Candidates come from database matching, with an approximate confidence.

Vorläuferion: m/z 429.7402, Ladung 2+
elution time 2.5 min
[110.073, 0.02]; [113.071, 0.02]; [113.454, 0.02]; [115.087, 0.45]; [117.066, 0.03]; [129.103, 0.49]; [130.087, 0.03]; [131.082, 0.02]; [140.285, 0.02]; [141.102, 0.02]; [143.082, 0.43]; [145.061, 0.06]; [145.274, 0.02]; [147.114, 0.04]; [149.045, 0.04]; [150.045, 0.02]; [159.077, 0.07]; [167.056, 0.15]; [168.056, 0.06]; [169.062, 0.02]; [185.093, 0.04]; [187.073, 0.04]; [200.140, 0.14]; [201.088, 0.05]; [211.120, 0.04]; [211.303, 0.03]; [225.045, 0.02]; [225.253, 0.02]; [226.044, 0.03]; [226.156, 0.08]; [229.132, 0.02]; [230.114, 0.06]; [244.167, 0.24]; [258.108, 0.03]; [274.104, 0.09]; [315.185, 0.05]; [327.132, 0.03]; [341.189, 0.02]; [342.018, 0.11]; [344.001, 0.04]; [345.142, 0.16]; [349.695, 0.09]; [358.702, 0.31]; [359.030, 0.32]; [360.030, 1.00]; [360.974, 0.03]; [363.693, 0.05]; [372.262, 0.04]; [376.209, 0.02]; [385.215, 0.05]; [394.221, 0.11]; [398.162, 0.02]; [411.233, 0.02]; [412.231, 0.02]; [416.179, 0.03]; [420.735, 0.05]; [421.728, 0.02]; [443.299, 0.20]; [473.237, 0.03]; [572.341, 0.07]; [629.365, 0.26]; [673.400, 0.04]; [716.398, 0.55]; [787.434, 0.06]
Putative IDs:
  AASGEAKPK, probability 99%
Modified residues: none
Formula: C36H63N11O13
Precursor error: +6.0 ppm
Bonds covered: 8 of 8
Observed mass: 857.466 Da
Assigned peaks: 147.114 y1; 244.167 y2; 372.262 y3; 443.299 y4; 572.341 y5; 629.365 y6; 315.185 y6^2+; 716.398 y7; 358.702 y7^2+; 787.434 y8; 394.221 y8^2+; 143.082 b2; 230.114 b3; 416.179 b5; 129.103 y1-H2O; 130.087 y1-NH3; 226.156 y2-H2O; 349.695 y7-H2O^2+; 385.215 y8-H2O^2+; 115.087 a2; 420.735 p-H2O^2+; 117.066 internal SG-CO; 131.082 internal AS-CO; 145.061 internal SG; 159.077 internal AS; 169.062 internal GE-H2O; 187.073 internal GE; 200.140 internal AK; 201.088 internal EA; 258.108 internal GEA; 274.104 internal SGE; 345.142 internal ASGE

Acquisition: Species sampled: Homo sapiens. The enzyme used for digestion was trypsin. How were the spectra acquired? On Q Exactive, using HCD.